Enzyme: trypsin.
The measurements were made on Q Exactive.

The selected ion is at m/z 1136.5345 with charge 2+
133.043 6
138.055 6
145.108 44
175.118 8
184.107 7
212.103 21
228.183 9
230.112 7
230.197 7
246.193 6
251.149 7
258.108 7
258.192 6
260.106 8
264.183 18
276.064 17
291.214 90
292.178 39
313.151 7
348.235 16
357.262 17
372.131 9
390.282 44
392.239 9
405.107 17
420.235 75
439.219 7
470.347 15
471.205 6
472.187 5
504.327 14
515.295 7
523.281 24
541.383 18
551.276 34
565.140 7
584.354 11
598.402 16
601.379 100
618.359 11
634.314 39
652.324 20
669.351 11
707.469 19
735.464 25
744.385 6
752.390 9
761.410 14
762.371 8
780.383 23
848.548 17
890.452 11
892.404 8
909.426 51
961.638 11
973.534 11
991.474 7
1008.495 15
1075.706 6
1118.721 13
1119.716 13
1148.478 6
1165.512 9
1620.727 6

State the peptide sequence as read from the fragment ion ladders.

From precursor m/z 1136.5345 and charge 2+, the neutral mass comes to 2271.054 Da.

y ladder (C-terminus first), start = water + proton (19.018):
y1 291.214: +272.196 = K(+144.10)
y2 390.282: +99.068 = V
y3 504.327: +114.045 = N
y4 601.379: +97.052 = P
y5 761.410: +160.031 = C(+57.02)
y6 890.452: +129.042 = E
y8 1165.512: +275.060 = a gap consistent with C(+57.02) + D
End of the y ladder to MH+: 1106.55 = a stretch that the mass alone does not identify

The b ladder begins at 1.007 (a proton) and is read from the N-terminus:
b1 292.178: +291.171 = F with the terminal +144.10
b2 420.235: +128.057 = Q
b3 551.276: +131.041 = M
b4 652.324: +101.048 = T
b5 780.383: +128.059 = Q
b6 909.426: +129.043 = E
b7 1008.495: +99.069 = V

Joining the ladders at b 1008.495 and y 1165.512: 99.06 = V

Together the steps give (+144.10)-FQMTQEVV[275.060 Da]EC(+57.02)PNVK(+144.10), with each open stretch written as its mass.

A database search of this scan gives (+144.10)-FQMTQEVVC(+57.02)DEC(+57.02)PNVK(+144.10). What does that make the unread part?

C(+57.02)D accounts for the 275.060 gap (calc. 275.058).
Calculated mass 2271.058 Da; observed 2271.054 Da.

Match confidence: 99%
Ions assigned: imm(C(cam)) at 133.043, tag ion at 145.108, int. PN-CO at 184.107, int. PN at 212.103, int. TQ at 230.112, int. QE at 258.108, int. QM at 260.106, a_1+ at 264.183, int. C(+57.02)D at 276.064, y_1+ at 291.214, b_1+ at 292.178, int. C(+57.02)PN at 372.131, y_2+ at 390.282, a_2+ at 392.239, int. C(+57.02)DE at 405.107, b_2+ at 420.235, int. C(+57.02)PNV at 471.205, y_3+ at 504.327, a_3+ at 523.281, b_3+ at 551.276, int. C(+57.02)DEC(+57.02) at 565.140, y_4-NH3+ at 584.354, y_4+ at 601.379, b_4-H2O+ at 634.314, b_4+ at 652.324, y_5-NH3+ at 744.385, a_5+ at 752.390, y_5+ at 761.410, b_5-H2O+ at 762.371, b_5+ at 780.383, y_6+ at 890.452, b_6-NH3+ at 892.404, b_6+ at 909.426, b_7-NH3+ at 991.474, b_7+ at 1008.495, y_8-NH3+ at 1148.478, y_8+ at 1165.512